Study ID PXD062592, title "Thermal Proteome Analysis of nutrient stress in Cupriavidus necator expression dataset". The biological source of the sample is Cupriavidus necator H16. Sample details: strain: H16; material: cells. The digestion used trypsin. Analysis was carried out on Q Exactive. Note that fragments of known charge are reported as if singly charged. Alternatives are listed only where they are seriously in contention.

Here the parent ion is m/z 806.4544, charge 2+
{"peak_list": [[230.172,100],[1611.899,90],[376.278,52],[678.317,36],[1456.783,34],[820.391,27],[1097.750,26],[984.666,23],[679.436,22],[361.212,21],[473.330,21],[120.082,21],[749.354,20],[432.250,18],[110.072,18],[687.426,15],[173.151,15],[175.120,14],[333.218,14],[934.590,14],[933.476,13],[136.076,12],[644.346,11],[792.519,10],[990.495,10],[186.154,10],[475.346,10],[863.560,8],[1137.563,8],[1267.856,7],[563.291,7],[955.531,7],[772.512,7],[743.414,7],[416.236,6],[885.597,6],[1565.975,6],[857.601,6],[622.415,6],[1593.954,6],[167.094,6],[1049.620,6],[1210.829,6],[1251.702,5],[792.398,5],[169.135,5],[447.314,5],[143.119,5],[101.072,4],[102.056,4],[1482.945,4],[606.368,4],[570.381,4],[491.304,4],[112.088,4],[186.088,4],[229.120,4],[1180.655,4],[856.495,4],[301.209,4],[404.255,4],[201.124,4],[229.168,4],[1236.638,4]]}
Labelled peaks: 376.278 (y1) | 475.346 (y2) | 622.415 (y3) | 679.436 (y4) | 792.519 (y5) | 863.560 (y6) | 934.590 (y7) | 1049.620 (y8) | 1180.655 (y9) | 1251.702 (y10) | 361.212 (b1) | 432.250 (b2) | 563.291 (b3) | 678.317 (b4) | 749.354 (b5) | 820.391 (b6) | 933.476 (b7) | 990.495 (b8) | 1137.563 (b9) | 1236.638 (b10) | 333.218 (a1) | 404.255 (a2) | 792.398 (a6) | 1611.899 (precursor) | 120.082 (immonium F) | 230.172 (whole tag)
Best hit: (+229.16)-MAMDAAIGFVK(+229.16)
Conf.: high
Could also be: none close
Molecular formula: C67[13C]8H124N14[15N]2O18S2 | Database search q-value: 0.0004 | Organism: Cupriavidus necator | Order taken from the database: none